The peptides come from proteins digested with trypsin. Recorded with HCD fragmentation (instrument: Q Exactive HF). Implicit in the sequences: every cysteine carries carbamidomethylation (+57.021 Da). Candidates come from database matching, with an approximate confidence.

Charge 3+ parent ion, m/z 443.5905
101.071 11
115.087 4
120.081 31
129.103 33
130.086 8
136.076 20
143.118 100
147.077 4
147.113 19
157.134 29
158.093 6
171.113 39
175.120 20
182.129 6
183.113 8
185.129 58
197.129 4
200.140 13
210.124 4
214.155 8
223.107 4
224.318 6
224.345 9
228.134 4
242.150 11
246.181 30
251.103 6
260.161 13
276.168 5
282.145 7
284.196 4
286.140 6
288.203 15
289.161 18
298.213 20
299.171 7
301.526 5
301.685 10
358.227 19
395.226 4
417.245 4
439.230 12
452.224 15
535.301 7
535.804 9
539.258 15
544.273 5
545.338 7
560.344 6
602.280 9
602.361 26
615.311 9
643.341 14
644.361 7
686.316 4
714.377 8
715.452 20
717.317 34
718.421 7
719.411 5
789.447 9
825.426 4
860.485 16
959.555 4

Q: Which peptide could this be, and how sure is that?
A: AGIQVAASAAKDVK
ID confidence: very high, 99%
Also possible: nothing close

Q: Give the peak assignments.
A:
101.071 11 a2+
115.087 4 none
120.081 31 none
129.103 33 y1-H2O+
130.086 8 y1-NH3+
136.076 20 none
143.118 100 none
147.077 4 none
147.113 19 y1+
157.134 29 none
158.093 6 none
171.113 39 none
175.120 20 none
182.129 6 none
183.113 8 none
185.129 58 none
197.129 4 none
200.140 13 none
210.124 4 none
214.155 8 a3+
223.107 4 none
224.318 6 none
224.345 9 none
228.134 4 none
242.150 11 b3+
246.181 30 y2+
251.103 6 none
260.161 13 none
276.168 5 none
282.145 7 none
284.196 4 none
286.140 6 none
288.203 15 none
289.161 18 none
298.213 20 none
299.171 7 none
301.526 5 none
301.685 10 none
358.227 19 none
395.226 4 y8++
417.245 4 none
439.230 12 none
452.224 15 none
535.301 7 y11-H2O++
535.804 9 y11-H2O++ M+1
539.258 15 none
544.273 5 none
545.338 7 none
560.344 6 y5+
602.280 9 none
602.361 26 none
615.311 9 none
643.341 14 none
644.361 7 none
686.316 4 none
714.377 8 none
715.452 20 none
717.317 34 none
718.421 7 none
719.411 5 none
789.447 9 y8+
825.426 4 none
860.485 16 y9+
959.555 4 y10+

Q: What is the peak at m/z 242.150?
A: Peak m/z 242.150 -> b3+: the first 3 residues (AGI), charge 1+.